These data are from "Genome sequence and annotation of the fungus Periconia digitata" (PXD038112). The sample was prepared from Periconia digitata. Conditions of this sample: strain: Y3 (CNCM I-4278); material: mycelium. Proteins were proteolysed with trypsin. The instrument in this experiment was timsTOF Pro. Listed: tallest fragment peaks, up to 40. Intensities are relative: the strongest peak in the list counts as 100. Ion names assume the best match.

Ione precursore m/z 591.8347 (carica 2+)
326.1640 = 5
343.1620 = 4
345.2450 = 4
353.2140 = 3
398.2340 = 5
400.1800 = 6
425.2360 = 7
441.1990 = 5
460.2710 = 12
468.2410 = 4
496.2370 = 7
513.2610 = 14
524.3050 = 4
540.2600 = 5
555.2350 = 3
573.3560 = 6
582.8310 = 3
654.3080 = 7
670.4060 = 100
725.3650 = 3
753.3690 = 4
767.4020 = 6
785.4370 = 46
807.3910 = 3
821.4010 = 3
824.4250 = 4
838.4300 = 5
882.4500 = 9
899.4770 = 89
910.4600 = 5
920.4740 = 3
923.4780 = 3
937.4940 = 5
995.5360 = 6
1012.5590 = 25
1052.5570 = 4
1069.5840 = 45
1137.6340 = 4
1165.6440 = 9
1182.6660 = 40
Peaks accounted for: y3 = 345.2450, y4 = 460.2710, y5 = 573.3560, y6 = 670.4060, y7 = 785.4370, y8 = 899.4770, y9 = 1012.5590, y10 = 1069.5840, b4 = 398.2340, b5 = 513.2610, b8 = 838.4300, b9 = 937.4940, y8-NH3 = 882.4500, y9-NH3 = 995.5360, y10-NH3 = 1052.5570, b5-NH3 = 496.2370, b8-NH3 = 821.4010, b9-NH3 = 920.4740, precursor-H2O++ = 582.8310, precursor = 1182.6660, internal GLND = 400.1800, internal PIDV = 425.2360, internal PIDVV = 524.3050
First choice: LGLNDPIDVVK (confidence 0.99)
Error: -9.1 ppm
Intensity explained: 86%
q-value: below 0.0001
Species: Periconia digitata